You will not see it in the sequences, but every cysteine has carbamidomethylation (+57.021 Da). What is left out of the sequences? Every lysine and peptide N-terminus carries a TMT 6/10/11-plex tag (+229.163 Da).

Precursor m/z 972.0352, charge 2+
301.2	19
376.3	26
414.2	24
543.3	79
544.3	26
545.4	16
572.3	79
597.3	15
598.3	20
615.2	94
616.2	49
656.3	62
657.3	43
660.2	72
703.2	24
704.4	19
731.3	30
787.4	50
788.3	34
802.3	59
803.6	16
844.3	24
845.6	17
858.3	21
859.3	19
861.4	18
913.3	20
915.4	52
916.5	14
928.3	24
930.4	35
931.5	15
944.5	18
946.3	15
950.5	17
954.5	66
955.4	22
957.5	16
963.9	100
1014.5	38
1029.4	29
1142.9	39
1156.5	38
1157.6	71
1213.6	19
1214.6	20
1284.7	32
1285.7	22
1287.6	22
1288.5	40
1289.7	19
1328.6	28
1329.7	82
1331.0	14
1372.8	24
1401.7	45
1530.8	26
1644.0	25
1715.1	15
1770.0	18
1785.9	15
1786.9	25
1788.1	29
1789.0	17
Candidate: ALELMGQLQDQQALR
Chance of being right: 99%
Mods: only the fixed ones | Chemical formula: C80[13C]4H144N23[15N]O26S | Theoretical neutral mass: 1942.0509 Da | Matched intensity: 37% | Backbone bonds with an ion: 9 of 14 | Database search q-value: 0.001 | From protein: Huntingtin-interacting protein 1-related protein (HIP1R, O75146) | Protein's organism: Homo sapiens | Precursor neutral mass: 1942.056 Da | Order not fixed by the main ion series: Q7-L8, Q11-R15
Matched peaks: y5 at 615.2, y7 at 858.3, y10 at 1156.5, y11 at 1287.6, b1 at 301.2, b2 at 414.2, b3 at 543.3, b4 at 656.3, b5 at 787.4, b6 at 844.3, b9 at 1213.6, b10 at 1328.6, y5-H2O at 597.3, y5-NH3 at 598.3, a7 at 944.5, b7-H2O or y8-NH3 at 954.5, precursor-NH3²⁺ at 963.9, b3 13C at 544.3, y5 13C at 616.2

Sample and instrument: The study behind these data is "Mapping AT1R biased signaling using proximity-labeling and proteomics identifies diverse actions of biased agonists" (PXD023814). The sample was sourced from Homo sapiens. The study maps proteins near the angiotensin II type 1 receptor (AT1R) after stimulation with six ligands of different bias (full agonist, partial agonist, G protein-biased and beta-arrestin-biased agonists) at 90 s, 10 min and 60 min, using APEX peroxidase proximity labeling in receptor-overexpressing cells. Biotinylated proteins were enriched and quantified by multiplexed TMT proteomics, with four independent experiments per time point. Protein digestion was performed with trypsin. Fragmentation mode: CID. Fragment masses are of low resolution, good to about 0.5 m/z.